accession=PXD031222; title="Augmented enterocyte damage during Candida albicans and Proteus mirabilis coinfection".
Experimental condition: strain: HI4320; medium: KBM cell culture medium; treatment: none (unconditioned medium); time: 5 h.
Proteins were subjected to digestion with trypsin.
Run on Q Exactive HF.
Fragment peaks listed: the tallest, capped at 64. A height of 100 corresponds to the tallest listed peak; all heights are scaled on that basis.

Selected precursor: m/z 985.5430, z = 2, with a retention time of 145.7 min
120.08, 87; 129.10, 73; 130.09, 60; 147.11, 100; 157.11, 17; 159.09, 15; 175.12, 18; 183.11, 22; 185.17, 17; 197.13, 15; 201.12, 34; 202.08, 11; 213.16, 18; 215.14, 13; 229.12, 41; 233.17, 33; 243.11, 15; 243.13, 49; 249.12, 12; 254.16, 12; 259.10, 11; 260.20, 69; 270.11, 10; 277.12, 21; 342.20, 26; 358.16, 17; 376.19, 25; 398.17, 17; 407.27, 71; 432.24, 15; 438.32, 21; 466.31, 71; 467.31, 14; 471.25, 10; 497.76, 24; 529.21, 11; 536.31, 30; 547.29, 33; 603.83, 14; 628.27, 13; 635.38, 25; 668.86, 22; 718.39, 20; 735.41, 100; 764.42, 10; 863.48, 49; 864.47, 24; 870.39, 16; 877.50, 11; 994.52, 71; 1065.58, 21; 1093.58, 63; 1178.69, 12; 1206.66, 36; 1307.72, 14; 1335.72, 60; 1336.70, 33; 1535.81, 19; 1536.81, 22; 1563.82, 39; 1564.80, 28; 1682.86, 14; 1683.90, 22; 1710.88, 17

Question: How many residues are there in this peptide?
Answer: 17 residues.

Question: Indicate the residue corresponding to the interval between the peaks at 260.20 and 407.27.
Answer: The difference is 147.07, which corresponds to phenylalanine (F), residue mass 147.07.

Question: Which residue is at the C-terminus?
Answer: K, that is, lysine.

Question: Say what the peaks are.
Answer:
120.08 → F immonium
129.10 → y1-H2O
130.09 → y1-NH3
147.11 → y1
185.17 → internal VL-CO
197.13 → internal PV
201.12 → internal EV-CO
213.16 → internal VL
215.14 → internal LE-CO
229.12 → internal EV
243.13 → internal LE
249.12 → internal EF-CO
254.16 → b2
260.20 → y2
270.11 → internal PGD
277.12 → internal EF
342.20 → internal VLE
358.16 → internal EVE
398.17 → internal PGDQ
407.27 → y3
432.24 → b8++
438.32 → a4
466.31 → b4
471.25 → internal LEVE
497.76 → b9++
529.21 → internal PGDQM
536.31 → y4
547.29 → b10++
603.83 → b11++
628.27 → internal PGDQMV
635.38 → y5
718.39 → b7-NH3
735.41 → b7
764.42 → y6
863.48 → b8
877.50 → y7
994.52 → b9
1093.58 → b10
1206.66 → b11
1307.72 → a12
1335.72 → b12
1563.82 → b14
1710.88 → b15

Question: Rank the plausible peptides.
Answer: RPVLPGDQMVLEVEFIK
Probability: 99%
Could also be: none